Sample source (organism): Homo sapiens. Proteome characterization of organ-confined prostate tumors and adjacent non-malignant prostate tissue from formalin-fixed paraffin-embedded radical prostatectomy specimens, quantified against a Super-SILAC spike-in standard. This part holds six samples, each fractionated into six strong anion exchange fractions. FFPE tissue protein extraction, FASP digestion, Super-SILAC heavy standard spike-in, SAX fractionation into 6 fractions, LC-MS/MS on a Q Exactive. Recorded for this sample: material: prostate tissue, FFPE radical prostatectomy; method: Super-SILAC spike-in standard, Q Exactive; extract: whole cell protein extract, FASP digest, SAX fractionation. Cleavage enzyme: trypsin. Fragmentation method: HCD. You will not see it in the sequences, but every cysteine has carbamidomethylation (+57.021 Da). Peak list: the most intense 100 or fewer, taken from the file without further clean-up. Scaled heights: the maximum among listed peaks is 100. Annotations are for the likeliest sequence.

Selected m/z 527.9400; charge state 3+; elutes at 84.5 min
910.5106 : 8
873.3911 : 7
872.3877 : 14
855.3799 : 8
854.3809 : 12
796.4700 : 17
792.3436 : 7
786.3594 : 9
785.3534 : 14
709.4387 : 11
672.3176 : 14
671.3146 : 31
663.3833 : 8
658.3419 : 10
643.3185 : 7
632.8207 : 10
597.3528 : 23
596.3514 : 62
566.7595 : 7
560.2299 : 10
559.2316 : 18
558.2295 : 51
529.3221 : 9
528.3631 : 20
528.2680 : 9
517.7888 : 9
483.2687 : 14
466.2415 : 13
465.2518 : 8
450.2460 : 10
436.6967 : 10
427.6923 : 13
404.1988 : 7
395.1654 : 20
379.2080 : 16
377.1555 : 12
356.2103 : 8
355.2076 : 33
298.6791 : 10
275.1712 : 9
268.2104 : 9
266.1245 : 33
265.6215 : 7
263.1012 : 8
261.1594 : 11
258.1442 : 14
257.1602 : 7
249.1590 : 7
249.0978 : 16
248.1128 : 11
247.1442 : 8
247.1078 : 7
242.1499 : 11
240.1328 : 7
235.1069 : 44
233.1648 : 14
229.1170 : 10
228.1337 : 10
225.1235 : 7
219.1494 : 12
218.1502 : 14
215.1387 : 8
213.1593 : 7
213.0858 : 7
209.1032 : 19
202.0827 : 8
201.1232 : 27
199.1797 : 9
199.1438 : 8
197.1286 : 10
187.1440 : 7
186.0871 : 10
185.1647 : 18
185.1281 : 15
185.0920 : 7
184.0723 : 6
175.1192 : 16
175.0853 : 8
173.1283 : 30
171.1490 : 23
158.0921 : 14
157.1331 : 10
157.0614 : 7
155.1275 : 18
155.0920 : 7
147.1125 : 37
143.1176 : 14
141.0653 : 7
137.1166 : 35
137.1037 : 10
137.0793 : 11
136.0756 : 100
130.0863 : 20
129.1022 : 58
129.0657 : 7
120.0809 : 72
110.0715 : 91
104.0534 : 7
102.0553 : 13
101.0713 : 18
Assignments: 147.1125 (y1 +K) | 218.1502 (y2 +A) | 355.2076 (y3 +H) | 483.2687 (y4 +Q) | 596.3514 (y5 +L) | 298.6791 (y5^2) | 709.4387 (y6 +I) | 796.4700 (y7 +S) | 910.5106 (y8 +N) | 266.1245 (b2 +HQ) | 395.1654 (b3 +E) | 558.2295 (b4 +Y) | 671.3146 (b5 +L) | 785.3534 (b6 +N) | 872.3877 (b7 +S) | 436.6967 (b7^2) | 129.1022 (y1-18) | 130.0863 (y1-17) | 201.1232 (y2-17) | 466.2415 (y4-17) | 248.1128 (b2-18) | 249.0978 (b2-17) | 377.1555 (b3-18) | 854.3809 (b7-18) | 427.6923 (b7-18^2) | 643.3185 (a5) | 184.0723 (int(NS-18)) | 202.0827 (int(NS)) | 209.1032 (int(HA)) | 228.1337 (int(LN)) | 242.1499 (int(LQ)) | 379.2080 (int(LQH)) | 450.2460 (int(LQHA)) | 101.0713 (immonium Q) | 102.0553 (immonium E) | 110.0715 (immonium H) | 136.0756 (immonium Y) | 137.0793 (immonium Y iso1) | 356.2103 (y3 iso1) | 559.2316 (b4 iso1) | 560.2299 (b4 iso2) | 597.3528 (y5 iso1) | 672.3176 (b5 iso1) | 786.3594 (b6 iso1) | 855.3799 (b7-18 iso1) | 873.3911 (b7 iso1)
Potential peptides:
* HQEYLNSILQHAK picked at isotope +1	high
Elemental formula: C70H109N21O21
Explained intensity: 59%